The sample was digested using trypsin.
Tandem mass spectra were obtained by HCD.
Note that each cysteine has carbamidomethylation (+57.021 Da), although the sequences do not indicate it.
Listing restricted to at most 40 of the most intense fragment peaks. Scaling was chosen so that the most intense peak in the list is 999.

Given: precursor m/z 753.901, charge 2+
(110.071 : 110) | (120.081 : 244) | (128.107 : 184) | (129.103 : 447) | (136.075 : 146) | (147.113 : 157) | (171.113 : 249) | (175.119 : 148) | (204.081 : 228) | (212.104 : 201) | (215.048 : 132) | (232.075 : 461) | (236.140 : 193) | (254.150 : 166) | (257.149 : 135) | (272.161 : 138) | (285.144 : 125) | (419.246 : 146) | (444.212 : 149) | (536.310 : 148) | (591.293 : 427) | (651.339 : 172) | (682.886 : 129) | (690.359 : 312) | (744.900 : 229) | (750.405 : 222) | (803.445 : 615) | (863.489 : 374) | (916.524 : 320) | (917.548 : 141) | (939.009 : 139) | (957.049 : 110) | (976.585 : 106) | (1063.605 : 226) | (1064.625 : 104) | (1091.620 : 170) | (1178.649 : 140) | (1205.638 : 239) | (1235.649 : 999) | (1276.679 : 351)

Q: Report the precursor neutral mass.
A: From (m/z − 1.00728) × 2 we get 1505.787 Da.

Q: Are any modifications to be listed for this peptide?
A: Yes, record acetylation on the N-terminus.

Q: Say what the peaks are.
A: 175.12 y1, 419.25 y3, 591.29 y5, 690.36 y6, 803.45 y7, 1063.61 y9, 1235.65 y11, 272.16 b2, 444.21 b4, 916.52 b8, 254.15 b2-18, 744.90 parent-18(2+), 120.08 imm(F)

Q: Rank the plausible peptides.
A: [Acetyl]-TKGDFILVGDLMR
Confidence: 99%
Probably mixed in: ACANDLLVDEFLK, 2+, precursor 754.38. Ions: 147.11 y1, 232.08 b2, 536.31 y4, 651.34 y5, 750.41 y6, 863.49 y7, 1205.64 y10, 1276.68 y11